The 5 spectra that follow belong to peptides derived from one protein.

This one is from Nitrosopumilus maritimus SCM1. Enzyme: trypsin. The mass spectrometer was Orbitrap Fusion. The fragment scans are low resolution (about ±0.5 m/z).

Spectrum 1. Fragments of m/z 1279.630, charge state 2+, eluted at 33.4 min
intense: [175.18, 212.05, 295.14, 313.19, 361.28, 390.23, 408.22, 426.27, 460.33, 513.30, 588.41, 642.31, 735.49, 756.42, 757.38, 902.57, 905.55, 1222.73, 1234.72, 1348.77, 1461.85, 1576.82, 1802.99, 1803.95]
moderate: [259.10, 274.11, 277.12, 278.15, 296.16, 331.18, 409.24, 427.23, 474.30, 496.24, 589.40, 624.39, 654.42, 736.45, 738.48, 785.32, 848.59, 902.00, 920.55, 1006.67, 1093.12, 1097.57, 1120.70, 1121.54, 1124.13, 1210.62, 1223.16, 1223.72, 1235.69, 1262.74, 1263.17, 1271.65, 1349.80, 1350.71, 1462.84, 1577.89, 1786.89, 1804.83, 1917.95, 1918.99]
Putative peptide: NPTLSQDPEDINNNTGIFQVSVR, 99%
Peak annotations:
mz,ion
175.18,y1
212.05,b2
274.11,y2
295.14,b3-H2O
313.19,b3
361.28,y3
408.22,b4-H2O
426.27,b4
460.33,y4
496.24,b5-NH3
513.30,b5
588.41,y5
589.40,y5+i
624.39,b6-NH3
735.49,y6
736.45,y6+i
738.48,b7-H2O
756.42,b7
757.38,b7+i
848.59,y7
902.00,y16^2
905.55,y8
1006.67,y9
1097.57,b10
1120.70,y10
1121.54,y10+i
1210.62,b11
1222.73,y22^2
1234.72,y11
1235.69,y11+i
1348.77,y12
1349.80,y12+i
1461.85,y13
1462.84,y13+i
1576.82,y14
1577.89,y14+i
1802.99,y16
1803.95,y16+i
1917.95,y17
1918.99,y17+i

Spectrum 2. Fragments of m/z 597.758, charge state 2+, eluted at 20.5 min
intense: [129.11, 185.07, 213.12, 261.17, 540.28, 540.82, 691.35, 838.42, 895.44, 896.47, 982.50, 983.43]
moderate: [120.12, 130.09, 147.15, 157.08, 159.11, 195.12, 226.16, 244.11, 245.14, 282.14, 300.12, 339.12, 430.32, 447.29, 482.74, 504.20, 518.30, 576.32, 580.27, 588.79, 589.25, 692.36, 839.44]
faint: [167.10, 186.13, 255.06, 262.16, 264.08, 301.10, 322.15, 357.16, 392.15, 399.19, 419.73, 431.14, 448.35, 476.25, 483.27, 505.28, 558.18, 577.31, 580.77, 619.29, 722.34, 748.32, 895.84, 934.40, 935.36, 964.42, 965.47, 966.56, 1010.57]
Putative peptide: DPSGFDEWNK, 99%
Peak annotations:
mz,ion
120.12,F immonium
129.11,y1-H2O
147.15,y1
159.11,W immonium
185.07,a2
195.12,b2-H2O
213.12,b2
261.17,y2
282.14,b3-H2O
300.12,b3
339.12,b4-H2O
357.16,b4
419.73,y6^2
430.32,y3-NH3
447.29,y3
476.25,a5
504.20,b5
540.28,y9^2
576.32,y4
577.31,y4+i
588.79,precursor-H2O^2
619.29,b6
691.35,y5
692.36,y5+i
748.32,b7
838.42,y6
839.44,y6+i
895.44,y7
934.40,b8
964.42,y8-H2O
965.47,y8-NH3
966.56,y8-NH3+i
982.50,y8
983.43,y8+i

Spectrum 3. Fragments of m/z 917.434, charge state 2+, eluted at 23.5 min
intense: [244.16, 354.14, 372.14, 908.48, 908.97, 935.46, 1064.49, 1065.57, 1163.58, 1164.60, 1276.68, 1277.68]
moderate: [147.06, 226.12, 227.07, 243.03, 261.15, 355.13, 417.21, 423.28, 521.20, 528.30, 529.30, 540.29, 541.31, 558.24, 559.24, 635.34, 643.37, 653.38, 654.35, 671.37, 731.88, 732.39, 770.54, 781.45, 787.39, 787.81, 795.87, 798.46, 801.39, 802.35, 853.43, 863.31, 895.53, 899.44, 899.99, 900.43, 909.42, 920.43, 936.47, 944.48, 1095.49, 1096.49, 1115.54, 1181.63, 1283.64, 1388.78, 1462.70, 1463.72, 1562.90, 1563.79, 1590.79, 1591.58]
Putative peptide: ENQWLVEHYNNYPK, 99%
Peak annotations:
mz,ion
147.06,y1
226.12,b2-H2O
244.16,y2
354.14,b3-H2O
372.14,b3
521.20,y4
540.29,b4-H2O
558.24,b4
635.34,y5
643.37,a5
653.38,b5-H2O
671.37,b5
731.88,y11^2
770.54,b6
781.45,y6-NH3
795.87,y12^2 or b12^2
798.46,y6
899.44,b7
908.48,precursor-H2O^2
935.46,y7
936.47,y7+i
1064.49,y8
1065.57,y8+i
1163.58,y9
1164.60,y9+i
1181.63,b9-H2O
1276.68,y10
1277.68,y10+i
1462.70,y11
1463.72,y11+i
1590.79,y12

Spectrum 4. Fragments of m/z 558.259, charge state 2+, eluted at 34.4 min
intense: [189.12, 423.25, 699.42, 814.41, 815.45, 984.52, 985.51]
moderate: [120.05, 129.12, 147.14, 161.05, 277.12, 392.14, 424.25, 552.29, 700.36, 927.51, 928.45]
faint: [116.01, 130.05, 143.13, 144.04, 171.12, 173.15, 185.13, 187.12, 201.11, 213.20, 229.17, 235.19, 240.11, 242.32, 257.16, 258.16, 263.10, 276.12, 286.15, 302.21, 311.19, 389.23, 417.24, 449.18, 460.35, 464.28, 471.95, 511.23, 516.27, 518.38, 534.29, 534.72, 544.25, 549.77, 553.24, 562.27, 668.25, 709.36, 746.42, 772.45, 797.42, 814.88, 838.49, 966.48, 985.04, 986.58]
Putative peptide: MGIDFEFEK, 99%
Peak annotations:
mz,ion
120.05,F immonium
129.12,y1-H2O
147.14,y1
161.05,a2
171.12,b2-H2O
189.12,b2
258.16,y2-H2O
276.12,y2
302.21,b3
389.23,a4
417.24,b4
423.25,y3
464.28,y7^2
534.29,y4-H2O
552.29,y4
699.42,y5
700.36,y5+i
797.42,y6-NH3
814.41,y6
927.51,y7
928.45,y7+i
966.48,y8-H2O
984.52,y8

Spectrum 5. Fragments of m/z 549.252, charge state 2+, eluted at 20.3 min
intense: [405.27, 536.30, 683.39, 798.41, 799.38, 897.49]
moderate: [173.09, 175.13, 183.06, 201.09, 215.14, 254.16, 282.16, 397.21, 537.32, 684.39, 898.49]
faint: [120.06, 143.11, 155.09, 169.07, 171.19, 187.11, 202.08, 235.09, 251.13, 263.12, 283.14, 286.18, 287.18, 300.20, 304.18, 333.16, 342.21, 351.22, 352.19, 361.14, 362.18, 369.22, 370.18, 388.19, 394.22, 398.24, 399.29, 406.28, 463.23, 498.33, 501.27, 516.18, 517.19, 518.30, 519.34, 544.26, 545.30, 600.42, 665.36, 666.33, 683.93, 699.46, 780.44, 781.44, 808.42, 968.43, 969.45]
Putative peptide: EAVDFMTER, 99%
Peak annotations:
mz,ion
120.06,F immonium
173.09,a2
175.13,y1
183.06,b2-H2O
201.09,b2
282.16,b3-H2O
286.18,y2-H2O
300.20,b3
304.18,y2
342.21,y5^2
388.19,y3-NH3
397.21,b4-H2O
398.24,b4-H2O+i
405.27,y3
406.28,y3+i
518.30,y4-H2O
536.30,y4
537.32,y4+i
544.26,b5-H2O
683.39,y5
780.44,y6-H2O
798.41,y6
799.38,y6+i
897.49,y7
898.49,y7+i
968.43,y8

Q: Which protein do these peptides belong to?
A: Geranylgeranyl reductase (Nmar_1514, A9A4V6).

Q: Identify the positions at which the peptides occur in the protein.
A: EAVDFMTER (60-68), MGIDFEFEK (121-129), NPTLSQDPEDINNNTGIFQVSVR (280-302), ENQWLVEHYNNYPK (444-457), DPSGFDEWNK (458-467).

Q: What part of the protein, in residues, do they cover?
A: 65 of 485 residues; coverage 13%.